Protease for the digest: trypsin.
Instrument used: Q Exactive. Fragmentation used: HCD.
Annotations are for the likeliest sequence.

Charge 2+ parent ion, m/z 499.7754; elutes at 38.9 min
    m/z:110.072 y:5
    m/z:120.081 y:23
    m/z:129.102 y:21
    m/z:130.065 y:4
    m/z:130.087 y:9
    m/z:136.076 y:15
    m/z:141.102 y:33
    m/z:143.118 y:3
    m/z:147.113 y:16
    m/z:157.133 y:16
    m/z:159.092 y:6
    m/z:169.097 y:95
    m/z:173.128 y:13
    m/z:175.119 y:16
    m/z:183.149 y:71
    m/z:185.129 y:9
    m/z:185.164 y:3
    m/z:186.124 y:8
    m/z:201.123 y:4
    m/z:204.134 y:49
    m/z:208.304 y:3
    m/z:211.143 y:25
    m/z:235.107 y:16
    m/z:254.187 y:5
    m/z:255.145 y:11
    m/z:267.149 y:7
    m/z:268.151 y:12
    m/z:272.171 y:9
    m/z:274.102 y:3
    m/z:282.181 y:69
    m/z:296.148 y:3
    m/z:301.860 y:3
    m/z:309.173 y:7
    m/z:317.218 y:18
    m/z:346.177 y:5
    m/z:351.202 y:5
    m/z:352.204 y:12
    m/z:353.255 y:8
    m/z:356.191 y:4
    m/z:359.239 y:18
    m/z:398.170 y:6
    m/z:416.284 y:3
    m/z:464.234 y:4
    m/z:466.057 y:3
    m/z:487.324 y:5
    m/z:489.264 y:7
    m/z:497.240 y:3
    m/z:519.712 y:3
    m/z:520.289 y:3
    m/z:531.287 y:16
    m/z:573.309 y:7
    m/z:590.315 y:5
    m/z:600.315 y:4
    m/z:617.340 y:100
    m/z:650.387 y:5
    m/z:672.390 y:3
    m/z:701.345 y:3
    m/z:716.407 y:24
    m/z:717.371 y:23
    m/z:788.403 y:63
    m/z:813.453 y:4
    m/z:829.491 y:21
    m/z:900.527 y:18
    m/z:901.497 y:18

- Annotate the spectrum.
  175.12  y1 +R
359.24  y3 +AL
531.29  y5 +GD
717.37  y6 +W
788.40  y7 +A
211.14  b2 +PI
282.18  b3 +A
183.15  a2
254.19  a3
159.09  imm. W

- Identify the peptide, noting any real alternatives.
  PIAWGDALR (0.99)

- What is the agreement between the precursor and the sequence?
  Compared with the calculated m/z (499.7745), the error amounts to +1.7 ppm.

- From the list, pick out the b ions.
  b2 and b3.